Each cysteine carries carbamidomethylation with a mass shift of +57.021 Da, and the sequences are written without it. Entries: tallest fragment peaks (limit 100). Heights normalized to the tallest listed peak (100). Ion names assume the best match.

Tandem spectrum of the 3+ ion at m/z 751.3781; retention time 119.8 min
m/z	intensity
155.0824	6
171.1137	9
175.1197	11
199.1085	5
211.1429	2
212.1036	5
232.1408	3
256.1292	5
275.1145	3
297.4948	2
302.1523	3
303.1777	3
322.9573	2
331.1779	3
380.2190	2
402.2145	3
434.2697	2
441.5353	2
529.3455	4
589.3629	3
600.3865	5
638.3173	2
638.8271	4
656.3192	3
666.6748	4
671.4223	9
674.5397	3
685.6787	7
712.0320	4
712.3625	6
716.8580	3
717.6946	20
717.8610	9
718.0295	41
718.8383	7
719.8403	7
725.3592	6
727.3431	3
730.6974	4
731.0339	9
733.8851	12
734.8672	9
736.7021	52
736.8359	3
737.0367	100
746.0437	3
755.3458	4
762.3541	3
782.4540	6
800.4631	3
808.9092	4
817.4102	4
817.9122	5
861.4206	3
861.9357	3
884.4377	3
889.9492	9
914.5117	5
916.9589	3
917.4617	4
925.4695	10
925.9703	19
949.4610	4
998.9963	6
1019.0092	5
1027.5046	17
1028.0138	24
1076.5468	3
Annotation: none
Likeliest peptide: unassigned
Neutral mass: 2251.112 Da

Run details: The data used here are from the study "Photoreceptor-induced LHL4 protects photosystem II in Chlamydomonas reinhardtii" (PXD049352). Sample species: Chlamydomonas reinhardtii. Enzyme: trypsin. Which instrument? Orbitrap Exploris 480.